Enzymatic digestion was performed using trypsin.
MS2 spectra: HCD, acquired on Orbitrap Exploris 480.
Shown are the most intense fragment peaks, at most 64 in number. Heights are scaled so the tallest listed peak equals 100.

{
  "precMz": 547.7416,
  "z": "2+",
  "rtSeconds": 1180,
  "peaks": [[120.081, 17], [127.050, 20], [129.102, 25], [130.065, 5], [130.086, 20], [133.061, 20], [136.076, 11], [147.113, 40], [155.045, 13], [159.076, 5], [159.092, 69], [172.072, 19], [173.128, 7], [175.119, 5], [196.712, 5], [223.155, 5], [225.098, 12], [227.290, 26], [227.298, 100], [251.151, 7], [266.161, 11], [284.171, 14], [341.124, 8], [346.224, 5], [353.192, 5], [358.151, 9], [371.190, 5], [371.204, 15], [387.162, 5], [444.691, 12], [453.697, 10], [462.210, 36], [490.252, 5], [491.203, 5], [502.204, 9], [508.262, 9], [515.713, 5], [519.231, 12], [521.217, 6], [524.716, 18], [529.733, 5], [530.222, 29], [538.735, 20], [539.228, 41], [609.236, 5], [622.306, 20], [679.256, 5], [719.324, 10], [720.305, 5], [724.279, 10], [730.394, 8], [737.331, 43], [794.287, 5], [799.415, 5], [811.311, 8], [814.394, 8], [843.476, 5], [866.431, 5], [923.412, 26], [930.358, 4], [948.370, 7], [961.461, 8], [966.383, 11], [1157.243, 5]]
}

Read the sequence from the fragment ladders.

The precursor is at m/z 547.7416, its charge is 2+, and its neutral mass is 1093.469 Da.

y-ion ladder, read starting at the C-terminus, from H2O plus a proton (19.018):
y1 147.113: +128.095 = K
y2 284.171: +137.058 = H
y3 371.204: +87.033 = S
y4 508.262: +137.058 = H
y5 622.306: +114.044 = N
y6 737.331: +115.025 = D
y7 923.412: +186.081 = W
From the final y ion to the full peptide (MH+): 171.06 = tentatively G + N, order unknown

b series, read from the N-terminus, beginning at a proton (1.007):
b2 172.072: +171.065 = tentatively G + N, order unknown
b3 358.151: +186.079 = W
b? 724.279: +366.128 = unidentified residues
b? 811.311: +87.032 = S
b? 948.370: +137.059 = H
(MH+ - H2O) less the final b ion: 128.10 = K

Result: <gap 171.065>WDNHSHK, incomplete where a mass is shown.

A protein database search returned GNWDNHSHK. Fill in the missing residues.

GN weighs 171.064, for the gap of 171.065.
Whole peptide: calculated 1093.469 Da, measured 1093.469.

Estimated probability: 0.99
Labelled peaks:
147.113  y1
284.171  y2
371.204  y3
508.262  y4
622.306  y5
737.331  y6
923.412  y7
462.210  y7++
519.231  y8++
172.072  b2
358.151  b3
724.279  b6
811.311  b7
948.370  b8
129.102  y1-H2O
130.086  y1-NH3
266.161  y2-H2O
353.192  y3-H2O
490.252  y4-H2O
719.324  y6-H2O
720.305  y6-NH3
453.697  y7-NH3++
155.045  b2-NH3
341.124  b3-NH3
794.287  b7-NH3
930.358  b8-H2O
538.735  prec-H2O++
539.228  prec-NH3++
225.098  internal HS
159.092  W immonium